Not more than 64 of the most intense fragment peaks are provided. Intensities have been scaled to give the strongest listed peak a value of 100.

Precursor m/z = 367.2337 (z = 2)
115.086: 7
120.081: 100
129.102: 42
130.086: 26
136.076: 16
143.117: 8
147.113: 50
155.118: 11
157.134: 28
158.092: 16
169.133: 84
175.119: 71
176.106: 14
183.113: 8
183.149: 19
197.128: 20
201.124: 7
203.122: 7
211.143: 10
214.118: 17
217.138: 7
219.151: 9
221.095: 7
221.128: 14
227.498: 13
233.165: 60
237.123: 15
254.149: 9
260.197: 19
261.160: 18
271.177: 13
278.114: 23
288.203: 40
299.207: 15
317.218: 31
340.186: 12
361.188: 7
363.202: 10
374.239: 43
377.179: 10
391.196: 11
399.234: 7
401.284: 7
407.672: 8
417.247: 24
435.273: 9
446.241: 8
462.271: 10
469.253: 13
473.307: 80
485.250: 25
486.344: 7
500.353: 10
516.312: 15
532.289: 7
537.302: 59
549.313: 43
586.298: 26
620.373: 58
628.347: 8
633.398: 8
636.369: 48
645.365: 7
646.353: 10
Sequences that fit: {"LFVGGIK": "low, 45%", "IFVGGIK": "low, 45%", "LFVGGLK": "very low, 10%"}
Measured neutral mass: 732.453 Da
Explained peaks under the best match: 120.081 = imm. F, 129.102 = y1-H2O, 130.086 = y1-NH3, 147.113 = y1, 214.118 = internal VGG, 233.165 = a2, 260.197 = y2, 261.160 = b2, 299.207 = y3-H2O, 317.218 = y3, 361.188 = internal FVGG, 374.239 = y4, 399.234 = b4-H2O, 417.247 = b4, 473.307 = y5, 620.373 = y6

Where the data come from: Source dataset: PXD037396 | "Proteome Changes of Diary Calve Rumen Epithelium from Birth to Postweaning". The material is from Bos taurus. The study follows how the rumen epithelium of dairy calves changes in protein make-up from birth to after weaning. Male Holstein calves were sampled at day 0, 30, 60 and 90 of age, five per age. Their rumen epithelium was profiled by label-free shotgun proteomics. Sample conditions: strain: Holstein; material: rumen epithelium. Cleavage enzyme: trypsin. Tandem mass spectra were obtained on Q Exactive HF by means of HCD fragmentation.